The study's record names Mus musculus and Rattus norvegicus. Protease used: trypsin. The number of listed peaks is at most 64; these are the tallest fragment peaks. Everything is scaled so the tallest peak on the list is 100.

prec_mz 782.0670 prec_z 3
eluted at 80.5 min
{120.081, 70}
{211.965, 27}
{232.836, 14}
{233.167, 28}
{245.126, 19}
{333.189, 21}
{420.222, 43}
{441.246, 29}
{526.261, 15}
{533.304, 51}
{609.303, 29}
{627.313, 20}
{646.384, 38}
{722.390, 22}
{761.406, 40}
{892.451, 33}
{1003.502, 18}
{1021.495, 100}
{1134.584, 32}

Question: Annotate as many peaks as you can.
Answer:
- y3 +ASR, 333.189
- y4 +S, 420.222
- y5 +L, 533.304
- y6 +I, 646.384
- y7 +D, 761.406
- y8 +M, 892.451
- y9 +E, 1021.495
- y10 +I, 1134.584
- b5, 526.261
- b6 +T, 627.313
- y2-NH3, 245.126
- y9-H2O, 1003.502
- b6-H2O, 609.303
- b7-H2O, 722.390
- imm(F), 120.081

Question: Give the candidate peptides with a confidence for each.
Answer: (pyro)-QPFLGTLQDNLIEMDILSASR, 99%

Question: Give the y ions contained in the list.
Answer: y3, y4, y5, y6, y7, y8, y9 and y10.

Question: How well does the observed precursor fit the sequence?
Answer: The error is +0.5 ppm, given a calculated m/z of 782.0666.

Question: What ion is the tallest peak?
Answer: Identity of m/z 1021.495: y9 - the last 9 residues (EMDILSASR), charge 1+.

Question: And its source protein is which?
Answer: Teneurin-4 (Tenm4, Q3UHK6, Mus musculus), residues 255 to 275 (not unique: other genes encoding it, 1).